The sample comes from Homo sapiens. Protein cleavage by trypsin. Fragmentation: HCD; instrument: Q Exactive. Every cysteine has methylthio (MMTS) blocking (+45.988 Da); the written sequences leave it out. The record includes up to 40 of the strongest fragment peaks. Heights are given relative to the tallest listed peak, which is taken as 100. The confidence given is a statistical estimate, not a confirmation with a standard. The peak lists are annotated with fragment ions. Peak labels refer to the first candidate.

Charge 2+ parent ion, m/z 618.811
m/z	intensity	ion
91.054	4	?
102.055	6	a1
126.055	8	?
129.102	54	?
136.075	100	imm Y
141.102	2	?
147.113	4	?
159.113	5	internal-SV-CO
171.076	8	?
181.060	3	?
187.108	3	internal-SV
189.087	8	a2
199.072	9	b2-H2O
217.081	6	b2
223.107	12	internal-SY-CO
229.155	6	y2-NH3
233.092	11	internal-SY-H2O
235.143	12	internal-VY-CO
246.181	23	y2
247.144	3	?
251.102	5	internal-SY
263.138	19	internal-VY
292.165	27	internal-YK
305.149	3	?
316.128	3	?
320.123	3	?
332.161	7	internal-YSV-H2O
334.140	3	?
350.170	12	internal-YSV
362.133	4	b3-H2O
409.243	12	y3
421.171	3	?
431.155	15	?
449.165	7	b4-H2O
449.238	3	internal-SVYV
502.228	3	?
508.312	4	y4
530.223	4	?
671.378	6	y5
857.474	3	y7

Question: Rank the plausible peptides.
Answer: ESYSVYVYKV
Assignment confidence: 0.99

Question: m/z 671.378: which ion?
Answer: The peak at m/z 671.378 is y5: the last 5 residues (YVYKV), charge 1+.

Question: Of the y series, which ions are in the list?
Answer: y2, y3, y4, y5 and y7.

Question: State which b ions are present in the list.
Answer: b2.

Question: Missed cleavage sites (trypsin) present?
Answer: Uncut after K9; total 1.